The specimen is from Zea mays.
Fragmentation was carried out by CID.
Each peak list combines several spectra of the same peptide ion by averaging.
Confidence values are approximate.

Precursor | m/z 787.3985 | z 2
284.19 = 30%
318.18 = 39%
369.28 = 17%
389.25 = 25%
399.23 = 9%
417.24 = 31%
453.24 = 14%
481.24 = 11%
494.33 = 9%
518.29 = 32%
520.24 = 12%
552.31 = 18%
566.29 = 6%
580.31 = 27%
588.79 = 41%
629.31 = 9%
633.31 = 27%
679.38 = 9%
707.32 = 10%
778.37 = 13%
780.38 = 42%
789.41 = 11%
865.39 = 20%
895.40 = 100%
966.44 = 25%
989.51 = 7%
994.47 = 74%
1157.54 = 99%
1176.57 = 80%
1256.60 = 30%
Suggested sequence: FGIVYVDFN(+0.98)TLER 99%
PTMs: deamidation on N9 | Elemental formula: C74H108N16O22 | Calculated monoisotopic mass: 1572.7824 Da
Ions assigned:
ion	m/z
y4	518.29
y5 +N(+0.98)	633.31
y6 +F	780.38
y7 +D	895.40
y8 +V	994.47
y10 +VY	1256.60
b3 +FGI	318.18
b4 +V	417.24
b5 +Y	580.31
b6 +V	679.38
b10	1157.54
b4-H2O	399.23
a4	389.25
a5	552.31
precursor-H2O++	778.37